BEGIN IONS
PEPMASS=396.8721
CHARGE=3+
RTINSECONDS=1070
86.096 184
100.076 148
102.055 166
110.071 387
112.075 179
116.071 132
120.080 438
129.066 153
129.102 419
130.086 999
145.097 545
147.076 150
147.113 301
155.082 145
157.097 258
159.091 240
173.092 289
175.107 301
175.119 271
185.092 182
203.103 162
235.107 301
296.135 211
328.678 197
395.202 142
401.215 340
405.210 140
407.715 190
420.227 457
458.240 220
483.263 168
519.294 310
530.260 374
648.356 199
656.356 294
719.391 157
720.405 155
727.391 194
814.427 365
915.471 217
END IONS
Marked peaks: {"y1": 147.113, "y3": 420.227, "y4": 519.294, "y5": 656.356, "y5++": 328.678, "y6": 727.391, "y7": 814.427, "y7++": 407.715, "y8": 915.471, "y8++": 458.240, "b2": 203.103, "y1-H2O": 129.102, "y1-NH3": 130.086, "b2-H2O": 185.092, "a2": 175.107, "int(TA-CO)": 145.097, "int(TA-H2O)": 155.082, "int(TA)": 173.092, "int(SAH)": 296.135, "imm. H": 110.071, "imm. W": 159.091}
Peptide: TTATSAHVSWK
Confidence: 99%
PTMs: none | Theoretical neutral mass: 1187.5935 Da | Precursor mass error: +0.8 ppm | Source protein: NOL1/NOP2/sun family protein (TGME49_288530, S8EZR0) | Measured neutral mass: 1187.594 Da | Order not shown by the fragments: S9-W10

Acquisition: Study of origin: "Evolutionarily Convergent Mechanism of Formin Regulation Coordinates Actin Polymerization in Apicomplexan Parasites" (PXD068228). Organism of origin: Toxoplasma gondii ME49. The sample: strain: ME49; extract: in-gel tryptic digest. The proteins had been digested by trypsin. Data acquired on Orbitrap Eclipse.